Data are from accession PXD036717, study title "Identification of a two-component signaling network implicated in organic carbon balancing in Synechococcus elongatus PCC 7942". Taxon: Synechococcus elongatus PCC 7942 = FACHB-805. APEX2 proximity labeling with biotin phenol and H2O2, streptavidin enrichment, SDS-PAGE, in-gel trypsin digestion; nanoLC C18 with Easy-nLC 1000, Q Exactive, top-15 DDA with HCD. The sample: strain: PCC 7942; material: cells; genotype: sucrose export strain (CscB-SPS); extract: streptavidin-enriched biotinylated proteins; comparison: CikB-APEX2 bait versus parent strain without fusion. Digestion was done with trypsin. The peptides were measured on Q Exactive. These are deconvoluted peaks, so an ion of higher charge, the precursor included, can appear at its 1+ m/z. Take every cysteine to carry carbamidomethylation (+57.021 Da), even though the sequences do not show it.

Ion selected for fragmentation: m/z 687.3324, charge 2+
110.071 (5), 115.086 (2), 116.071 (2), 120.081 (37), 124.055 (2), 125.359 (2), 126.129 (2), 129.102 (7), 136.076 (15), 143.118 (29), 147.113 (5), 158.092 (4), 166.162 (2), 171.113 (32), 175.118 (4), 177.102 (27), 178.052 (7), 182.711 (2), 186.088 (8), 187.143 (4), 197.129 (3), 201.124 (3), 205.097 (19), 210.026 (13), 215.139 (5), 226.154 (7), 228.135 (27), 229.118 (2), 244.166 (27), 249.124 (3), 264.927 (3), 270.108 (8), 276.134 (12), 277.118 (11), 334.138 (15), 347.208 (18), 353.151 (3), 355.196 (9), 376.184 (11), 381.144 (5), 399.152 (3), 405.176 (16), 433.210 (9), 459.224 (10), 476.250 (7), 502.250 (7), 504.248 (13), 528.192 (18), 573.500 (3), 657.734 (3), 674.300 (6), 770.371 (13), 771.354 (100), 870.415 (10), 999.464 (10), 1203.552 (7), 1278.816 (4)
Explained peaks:
mz,ion
147.113,y1 +K
244.166,y2 +P
502.250,y4 +EQ(deam)
674.300,y6 +GD
771.354,y7 +P
870.415,y8 +V
999.464,y9 +E
1203.552,y11 +GF
171.113,b2 +VA
228.135,b3 +G
504.248,b5 +FE
129.102,y1-18
226.154,y2-18
355.196,y3-18
143.118,a2
476.250,a5
177.102,int GF-28
197.129,int VP
201.124,int EV-28
205.097,int GF
229.118,int EV
249.124,int FE-28
270.108,int PGD
276.134,int AGF
277.118,int FE
334.138,int GFE
376.184,int FEV
399.152,int PGDE
405.176,int AGFE
433.210,int GFEV
528.192,int PGDEQ(deam)
120.081,F immonium
Candidate peptides:
  VAGFEVPGDEQ(deam)PK (confidence 95%)
Mass error: -0.6 ppm | Backbone bonds with an ion: 9 of 12 | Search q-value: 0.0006 | Protein's organism: Synechococcus elongatus | Neutral mass: 1372.650 Da | Order not shown by the fragments: V1-A2, G8-D9, E10-Q11